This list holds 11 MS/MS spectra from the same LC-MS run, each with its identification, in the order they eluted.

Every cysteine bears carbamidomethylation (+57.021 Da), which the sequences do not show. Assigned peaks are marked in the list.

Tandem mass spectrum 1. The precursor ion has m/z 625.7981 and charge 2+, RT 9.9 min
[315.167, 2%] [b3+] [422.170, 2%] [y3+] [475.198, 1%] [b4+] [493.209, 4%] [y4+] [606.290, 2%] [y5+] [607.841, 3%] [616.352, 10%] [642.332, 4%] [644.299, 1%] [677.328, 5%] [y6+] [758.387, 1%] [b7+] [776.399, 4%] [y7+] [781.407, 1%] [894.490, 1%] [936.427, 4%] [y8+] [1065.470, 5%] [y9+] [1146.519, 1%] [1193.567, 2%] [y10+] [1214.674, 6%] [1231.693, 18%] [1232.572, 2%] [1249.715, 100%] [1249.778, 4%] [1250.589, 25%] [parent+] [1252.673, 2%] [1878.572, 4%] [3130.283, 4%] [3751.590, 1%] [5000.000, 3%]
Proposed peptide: GKECVAIACDK
Posterior probability: 0.90
Could also be: nothing close

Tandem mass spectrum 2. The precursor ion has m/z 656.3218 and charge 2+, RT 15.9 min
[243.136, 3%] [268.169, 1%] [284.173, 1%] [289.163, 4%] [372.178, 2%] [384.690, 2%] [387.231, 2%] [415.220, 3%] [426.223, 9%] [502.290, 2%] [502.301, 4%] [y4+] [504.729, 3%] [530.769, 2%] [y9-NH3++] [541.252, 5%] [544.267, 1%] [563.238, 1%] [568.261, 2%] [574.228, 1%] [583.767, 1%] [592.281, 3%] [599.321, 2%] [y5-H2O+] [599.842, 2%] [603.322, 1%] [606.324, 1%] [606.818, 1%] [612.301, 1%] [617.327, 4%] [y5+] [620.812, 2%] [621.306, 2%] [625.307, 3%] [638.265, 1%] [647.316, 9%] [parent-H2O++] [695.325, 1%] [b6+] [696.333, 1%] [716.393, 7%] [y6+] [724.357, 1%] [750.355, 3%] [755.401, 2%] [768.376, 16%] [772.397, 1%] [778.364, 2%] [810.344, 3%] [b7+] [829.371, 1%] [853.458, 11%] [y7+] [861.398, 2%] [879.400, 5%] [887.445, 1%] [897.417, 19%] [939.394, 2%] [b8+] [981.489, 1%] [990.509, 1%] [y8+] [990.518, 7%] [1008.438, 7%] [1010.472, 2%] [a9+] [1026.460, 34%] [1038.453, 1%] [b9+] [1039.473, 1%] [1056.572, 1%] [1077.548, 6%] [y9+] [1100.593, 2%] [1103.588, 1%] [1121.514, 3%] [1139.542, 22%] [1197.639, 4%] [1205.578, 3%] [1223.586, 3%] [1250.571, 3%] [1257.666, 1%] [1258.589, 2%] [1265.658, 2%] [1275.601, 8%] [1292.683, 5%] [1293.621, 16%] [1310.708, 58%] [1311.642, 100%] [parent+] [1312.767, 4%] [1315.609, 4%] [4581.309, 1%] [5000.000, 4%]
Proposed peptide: SFSHHVDEVVR
Posterior probability: 0.90
Could also be: nothing close

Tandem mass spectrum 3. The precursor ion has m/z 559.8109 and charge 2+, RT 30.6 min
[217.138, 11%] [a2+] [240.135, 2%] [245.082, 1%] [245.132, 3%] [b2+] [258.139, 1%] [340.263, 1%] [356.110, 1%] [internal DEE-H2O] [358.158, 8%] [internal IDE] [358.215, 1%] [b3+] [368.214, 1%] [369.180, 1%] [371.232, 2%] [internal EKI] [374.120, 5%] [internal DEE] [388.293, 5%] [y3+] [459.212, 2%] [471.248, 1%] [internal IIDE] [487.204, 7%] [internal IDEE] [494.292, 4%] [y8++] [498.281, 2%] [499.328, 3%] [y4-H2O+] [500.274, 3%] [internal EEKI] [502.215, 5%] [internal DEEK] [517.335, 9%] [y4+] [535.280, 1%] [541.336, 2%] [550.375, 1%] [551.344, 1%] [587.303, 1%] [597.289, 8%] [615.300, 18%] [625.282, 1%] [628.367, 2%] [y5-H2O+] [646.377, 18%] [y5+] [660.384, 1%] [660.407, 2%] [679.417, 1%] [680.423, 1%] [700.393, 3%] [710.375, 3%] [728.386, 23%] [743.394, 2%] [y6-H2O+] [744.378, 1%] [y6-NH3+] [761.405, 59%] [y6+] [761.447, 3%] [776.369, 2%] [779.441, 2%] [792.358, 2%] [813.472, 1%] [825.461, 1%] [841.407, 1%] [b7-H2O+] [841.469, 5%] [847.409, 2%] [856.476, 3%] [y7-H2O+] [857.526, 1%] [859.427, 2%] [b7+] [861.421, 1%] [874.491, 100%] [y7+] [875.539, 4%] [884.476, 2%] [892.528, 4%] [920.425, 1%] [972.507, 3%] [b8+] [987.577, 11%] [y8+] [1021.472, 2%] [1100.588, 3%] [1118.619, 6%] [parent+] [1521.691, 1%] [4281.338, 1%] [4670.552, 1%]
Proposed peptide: MIIDEEKIK
Posterior probability: 0.99
Could also be: nothing close

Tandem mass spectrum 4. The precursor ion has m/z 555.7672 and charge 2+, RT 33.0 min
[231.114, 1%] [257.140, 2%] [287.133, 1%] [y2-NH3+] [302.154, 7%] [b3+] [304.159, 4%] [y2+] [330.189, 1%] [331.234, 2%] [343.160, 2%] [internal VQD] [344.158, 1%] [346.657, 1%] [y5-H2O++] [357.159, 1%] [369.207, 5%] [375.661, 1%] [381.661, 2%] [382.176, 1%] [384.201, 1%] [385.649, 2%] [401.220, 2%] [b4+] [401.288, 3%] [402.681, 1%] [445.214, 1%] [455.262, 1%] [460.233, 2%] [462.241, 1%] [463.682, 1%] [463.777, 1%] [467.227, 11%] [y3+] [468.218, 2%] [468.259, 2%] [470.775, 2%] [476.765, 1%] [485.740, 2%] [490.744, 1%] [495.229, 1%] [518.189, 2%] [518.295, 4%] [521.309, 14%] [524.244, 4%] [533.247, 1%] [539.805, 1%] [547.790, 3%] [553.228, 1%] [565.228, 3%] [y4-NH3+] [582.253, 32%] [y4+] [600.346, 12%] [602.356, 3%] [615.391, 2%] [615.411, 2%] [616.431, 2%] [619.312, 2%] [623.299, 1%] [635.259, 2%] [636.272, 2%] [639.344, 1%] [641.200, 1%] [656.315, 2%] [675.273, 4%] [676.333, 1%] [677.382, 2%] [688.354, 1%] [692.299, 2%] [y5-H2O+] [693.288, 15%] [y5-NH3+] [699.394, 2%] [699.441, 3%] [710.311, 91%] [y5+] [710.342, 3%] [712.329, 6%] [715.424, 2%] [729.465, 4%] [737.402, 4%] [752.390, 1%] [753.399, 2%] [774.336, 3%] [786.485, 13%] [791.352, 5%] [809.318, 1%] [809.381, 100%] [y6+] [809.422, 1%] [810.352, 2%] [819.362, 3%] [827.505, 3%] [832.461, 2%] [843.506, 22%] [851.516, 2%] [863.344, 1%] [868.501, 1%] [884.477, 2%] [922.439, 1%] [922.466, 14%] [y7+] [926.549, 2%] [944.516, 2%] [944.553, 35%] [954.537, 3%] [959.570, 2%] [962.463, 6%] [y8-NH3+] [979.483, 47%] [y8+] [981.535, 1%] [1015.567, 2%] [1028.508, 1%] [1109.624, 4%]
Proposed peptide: MGIVQDYER
Posterior probability: 0.99
Could also be: nothing close

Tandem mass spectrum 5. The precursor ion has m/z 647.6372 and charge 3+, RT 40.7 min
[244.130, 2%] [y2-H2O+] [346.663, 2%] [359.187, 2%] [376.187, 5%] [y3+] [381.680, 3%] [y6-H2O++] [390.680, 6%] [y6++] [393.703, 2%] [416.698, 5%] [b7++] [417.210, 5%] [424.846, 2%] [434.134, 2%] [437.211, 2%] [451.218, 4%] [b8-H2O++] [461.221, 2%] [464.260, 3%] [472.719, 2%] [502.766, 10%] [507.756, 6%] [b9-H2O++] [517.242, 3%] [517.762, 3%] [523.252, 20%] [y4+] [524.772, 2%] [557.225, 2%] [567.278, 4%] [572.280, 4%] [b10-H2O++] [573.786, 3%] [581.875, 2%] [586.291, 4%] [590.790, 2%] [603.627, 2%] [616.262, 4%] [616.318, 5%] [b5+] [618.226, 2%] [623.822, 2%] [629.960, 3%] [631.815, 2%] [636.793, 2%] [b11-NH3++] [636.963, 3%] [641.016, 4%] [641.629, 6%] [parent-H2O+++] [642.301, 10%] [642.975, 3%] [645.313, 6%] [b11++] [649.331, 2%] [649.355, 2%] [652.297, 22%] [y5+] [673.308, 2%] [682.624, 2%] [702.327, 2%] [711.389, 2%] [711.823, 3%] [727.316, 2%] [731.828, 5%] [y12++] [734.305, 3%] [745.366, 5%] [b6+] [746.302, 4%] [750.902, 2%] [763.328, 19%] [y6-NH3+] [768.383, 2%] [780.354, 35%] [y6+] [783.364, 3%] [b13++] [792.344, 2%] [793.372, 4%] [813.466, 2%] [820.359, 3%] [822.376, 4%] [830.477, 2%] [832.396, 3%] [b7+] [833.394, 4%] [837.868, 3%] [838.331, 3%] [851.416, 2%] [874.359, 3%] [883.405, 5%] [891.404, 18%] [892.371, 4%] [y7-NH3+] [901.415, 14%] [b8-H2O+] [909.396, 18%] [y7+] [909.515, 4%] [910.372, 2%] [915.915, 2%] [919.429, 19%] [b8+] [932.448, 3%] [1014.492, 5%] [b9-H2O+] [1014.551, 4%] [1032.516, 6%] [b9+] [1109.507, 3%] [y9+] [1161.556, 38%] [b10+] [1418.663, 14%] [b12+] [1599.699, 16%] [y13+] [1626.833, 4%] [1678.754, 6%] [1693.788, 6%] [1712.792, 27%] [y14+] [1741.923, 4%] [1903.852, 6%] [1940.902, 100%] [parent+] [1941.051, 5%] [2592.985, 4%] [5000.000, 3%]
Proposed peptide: DIIHHESSLEQEFNDK
Posterior probability: 0.99
Could also be: nothing close

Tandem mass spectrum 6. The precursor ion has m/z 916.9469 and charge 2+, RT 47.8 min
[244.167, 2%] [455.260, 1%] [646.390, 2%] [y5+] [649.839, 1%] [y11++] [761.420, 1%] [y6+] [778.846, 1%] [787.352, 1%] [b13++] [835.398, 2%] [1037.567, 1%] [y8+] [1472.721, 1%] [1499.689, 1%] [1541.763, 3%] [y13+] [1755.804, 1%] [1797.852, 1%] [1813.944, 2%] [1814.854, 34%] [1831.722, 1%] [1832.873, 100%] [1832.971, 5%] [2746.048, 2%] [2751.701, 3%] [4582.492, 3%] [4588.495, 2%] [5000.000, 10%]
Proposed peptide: QYQDFGGLYDRETLK
Posterior probability: 0.90
Could also be: nothing close

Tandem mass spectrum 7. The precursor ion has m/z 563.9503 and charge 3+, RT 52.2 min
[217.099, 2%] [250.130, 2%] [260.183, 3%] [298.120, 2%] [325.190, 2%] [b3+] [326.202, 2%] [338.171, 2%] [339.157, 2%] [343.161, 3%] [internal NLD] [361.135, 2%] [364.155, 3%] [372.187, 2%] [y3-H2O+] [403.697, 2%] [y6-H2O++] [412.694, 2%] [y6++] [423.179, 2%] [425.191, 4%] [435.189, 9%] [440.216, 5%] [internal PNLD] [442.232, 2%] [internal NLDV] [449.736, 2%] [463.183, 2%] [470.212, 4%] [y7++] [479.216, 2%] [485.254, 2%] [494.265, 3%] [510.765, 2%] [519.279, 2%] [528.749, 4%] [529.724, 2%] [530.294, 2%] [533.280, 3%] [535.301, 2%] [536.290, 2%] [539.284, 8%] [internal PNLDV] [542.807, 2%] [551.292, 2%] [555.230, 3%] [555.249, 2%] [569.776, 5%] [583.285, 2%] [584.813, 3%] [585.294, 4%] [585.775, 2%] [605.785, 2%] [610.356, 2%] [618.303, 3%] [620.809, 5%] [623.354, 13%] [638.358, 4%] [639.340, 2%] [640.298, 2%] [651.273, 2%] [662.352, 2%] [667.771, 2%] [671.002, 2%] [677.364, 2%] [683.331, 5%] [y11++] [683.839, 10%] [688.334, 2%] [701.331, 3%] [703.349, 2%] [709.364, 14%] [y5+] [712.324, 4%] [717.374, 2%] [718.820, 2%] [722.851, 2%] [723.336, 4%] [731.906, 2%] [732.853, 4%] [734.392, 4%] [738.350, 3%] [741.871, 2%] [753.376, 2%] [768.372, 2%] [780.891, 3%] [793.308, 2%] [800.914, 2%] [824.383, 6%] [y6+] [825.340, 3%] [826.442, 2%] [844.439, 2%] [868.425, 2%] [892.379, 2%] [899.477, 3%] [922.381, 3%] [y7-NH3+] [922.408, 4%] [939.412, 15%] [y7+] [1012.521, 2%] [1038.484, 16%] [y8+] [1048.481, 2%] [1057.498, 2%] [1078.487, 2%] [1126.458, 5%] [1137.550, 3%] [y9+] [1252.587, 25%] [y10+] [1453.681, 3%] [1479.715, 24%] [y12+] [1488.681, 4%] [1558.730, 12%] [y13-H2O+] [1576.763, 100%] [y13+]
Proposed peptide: IPNLDVVDDYRNEK
Posterior probability: 0.99
Could also be: nothing close

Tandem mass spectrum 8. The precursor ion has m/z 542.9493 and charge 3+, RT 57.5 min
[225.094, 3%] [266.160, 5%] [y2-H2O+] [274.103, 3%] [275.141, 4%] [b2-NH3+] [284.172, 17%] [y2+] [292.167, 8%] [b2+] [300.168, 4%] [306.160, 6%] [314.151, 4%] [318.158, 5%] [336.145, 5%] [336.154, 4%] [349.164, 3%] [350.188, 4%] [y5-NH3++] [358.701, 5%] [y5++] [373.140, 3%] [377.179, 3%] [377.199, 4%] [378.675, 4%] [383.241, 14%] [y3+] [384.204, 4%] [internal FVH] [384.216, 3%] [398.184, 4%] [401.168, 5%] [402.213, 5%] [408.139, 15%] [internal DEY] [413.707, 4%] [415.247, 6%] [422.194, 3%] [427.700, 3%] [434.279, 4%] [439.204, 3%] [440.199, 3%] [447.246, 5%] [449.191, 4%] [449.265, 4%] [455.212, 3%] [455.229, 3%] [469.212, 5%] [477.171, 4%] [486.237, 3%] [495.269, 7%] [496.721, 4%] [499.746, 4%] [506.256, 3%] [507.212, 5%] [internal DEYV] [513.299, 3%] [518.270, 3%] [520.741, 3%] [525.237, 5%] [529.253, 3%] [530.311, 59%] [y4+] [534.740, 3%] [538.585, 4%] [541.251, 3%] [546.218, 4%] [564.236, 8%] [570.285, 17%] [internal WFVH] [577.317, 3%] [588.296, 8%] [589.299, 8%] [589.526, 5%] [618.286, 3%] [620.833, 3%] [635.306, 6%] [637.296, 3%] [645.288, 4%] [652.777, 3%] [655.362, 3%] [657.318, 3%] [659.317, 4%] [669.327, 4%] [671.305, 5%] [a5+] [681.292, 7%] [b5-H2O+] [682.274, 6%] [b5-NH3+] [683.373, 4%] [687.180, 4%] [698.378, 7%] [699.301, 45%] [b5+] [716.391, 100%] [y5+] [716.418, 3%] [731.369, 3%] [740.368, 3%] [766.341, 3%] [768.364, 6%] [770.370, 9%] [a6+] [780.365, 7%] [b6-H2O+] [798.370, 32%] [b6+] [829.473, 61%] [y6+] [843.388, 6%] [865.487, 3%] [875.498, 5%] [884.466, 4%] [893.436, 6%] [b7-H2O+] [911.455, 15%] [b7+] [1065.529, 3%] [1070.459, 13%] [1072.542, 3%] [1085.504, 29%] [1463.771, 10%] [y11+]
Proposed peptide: YKDEYVLWFVHK
Posterior probability: 0.99
Could also be: nothing close

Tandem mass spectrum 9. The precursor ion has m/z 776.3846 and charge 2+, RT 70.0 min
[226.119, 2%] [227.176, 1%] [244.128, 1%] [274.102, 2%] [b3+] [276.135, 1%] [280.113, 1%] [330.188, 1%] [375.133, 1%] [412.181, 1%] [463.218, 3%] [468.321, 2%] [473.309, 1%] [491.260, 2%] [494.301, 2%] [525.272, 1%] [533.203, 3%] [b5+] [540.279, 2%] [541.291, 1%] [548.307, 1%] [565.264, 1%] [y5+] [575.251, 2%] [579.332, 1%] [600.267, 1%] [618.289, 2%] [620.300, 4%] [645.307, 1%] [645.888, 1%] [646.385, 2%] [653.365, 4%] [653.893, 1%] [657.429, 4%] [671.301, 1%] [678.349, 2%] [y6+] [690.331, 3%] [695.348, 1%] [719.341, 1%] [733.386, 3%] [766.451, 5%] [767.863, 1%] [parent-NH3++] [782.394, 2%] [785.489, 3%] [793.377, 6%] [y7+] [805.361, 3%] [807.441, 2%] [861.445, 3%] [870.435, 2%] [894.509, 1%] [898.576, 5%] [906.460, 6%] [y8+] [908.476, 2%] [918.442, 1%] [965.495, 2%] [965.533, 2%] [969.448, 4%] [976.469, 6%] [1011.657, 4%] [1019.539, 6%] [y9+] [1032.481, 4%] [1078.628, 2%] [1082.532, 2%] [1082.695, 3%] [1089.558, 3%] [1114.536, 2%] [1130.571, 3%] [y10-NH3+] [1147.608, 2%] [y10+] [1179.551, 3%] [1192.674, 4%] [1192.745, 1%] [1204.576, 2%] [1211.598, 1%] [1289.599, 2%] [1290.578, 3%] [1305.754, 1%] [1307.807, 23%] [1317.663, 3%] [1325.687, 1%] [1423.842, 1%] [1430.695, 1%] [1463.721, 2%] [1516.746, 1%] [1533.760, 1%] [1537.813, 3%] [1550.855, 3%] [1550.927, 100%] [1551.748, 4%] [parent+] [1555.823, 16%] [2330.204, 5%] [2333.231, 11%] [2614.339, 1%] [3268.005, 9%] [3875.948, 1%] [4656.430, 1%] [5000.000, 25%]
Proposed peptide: ASDMQLLDLETMGK
Posterior probability: 0.90
Could also be: nothing close
Likely interfering peptide: KDPQAILQALNIVK, charge 2, m/z 775.97; its peaks: b2+ 244.128, y4+ 473.309, b5+ 540.279, b6+ 653.365, y6+ 657.429, b7+ 766.451, y7+ 785.489, b8+ 894.509, y8+ 898.576, y9+ 1011.657, b10+ 1078.628, y10+ 1082.695, b11+ 1192.674, b12+ 1305.754, y12+ 1307.807

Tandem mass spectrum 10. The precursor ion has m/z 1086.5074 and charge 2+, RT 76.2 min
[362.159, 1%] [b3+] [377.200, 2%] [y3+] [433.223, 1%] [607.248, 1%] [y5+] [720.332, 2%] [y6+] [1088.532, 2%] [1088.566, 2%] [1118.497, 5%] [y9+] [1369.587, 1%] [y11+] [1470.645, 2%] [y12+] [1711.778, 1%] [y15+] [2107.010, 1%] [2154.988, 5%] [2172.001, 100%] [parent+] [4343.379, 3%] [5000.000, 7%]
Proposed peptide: MVMVLGATNHPWDLDDAMR
Posterior probability: 0.90
Could also be: nothing close

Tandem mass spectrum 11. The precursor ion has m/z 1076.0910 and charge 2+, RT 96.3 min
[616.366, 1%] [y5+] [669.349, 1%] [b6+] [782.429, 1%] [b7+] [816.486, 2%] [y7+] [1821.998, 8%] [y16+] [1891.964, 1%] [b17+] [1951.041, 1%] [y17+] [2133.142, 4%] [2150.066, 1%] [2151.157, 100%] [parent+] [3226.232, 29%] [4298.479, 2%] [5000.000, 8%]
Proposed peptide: SLEPEILSHTIDTVLNELK
Posterior probability: 0.90
Could also be: nothing close

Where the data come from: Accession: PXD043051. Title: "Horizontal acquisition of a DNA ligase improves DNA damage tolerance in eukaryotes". Sample from Adineta vaga. Recorded for this sample: material: whole animal soluble protein extract. The protease used was trypsin. Instrument of acquisition: timsTOF Pro.